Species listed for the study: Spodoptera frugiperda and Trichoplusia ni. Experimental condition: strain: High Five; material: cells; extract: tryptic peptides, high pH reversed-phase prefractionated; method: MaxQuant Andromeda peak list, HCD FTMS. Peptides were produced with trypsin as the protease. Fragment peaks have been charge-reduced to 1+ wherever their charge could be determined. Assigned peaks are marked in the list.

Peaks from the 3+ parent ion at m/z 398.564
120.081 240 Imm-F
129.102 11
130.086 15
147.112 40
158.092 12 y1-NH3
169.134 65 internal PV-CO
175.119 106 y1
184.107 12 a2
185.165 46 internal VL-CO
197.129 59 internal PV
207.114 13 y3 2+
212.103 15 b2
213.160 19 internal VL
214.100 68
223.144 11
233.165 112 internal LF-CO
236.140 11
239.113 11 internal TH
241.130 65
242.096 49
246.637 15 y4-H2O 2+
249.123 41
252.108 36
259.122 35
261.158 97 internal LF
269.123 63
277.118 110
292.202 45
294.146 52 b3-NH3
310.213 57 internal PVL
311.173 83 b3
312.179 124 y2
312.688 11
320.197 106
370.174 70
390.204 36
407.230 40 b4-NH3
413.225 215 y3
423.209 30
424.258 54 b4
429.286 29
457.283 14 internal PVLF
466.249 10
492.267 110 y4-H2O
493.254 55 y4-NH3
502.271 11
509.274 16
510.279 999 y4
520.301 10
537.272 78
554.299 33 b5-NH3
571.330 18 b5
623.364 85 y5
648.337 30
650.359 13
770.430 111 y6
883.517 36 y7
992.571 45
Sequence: NPVLFLPTHR - confident
PTMs: none; Theoretical neutral mass: 1192.6717 Da; Cleavages seen: 8 of 9; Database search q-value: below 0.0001; Neutral mass: 1192.670 Da; Stretches of unproven order: N1-P2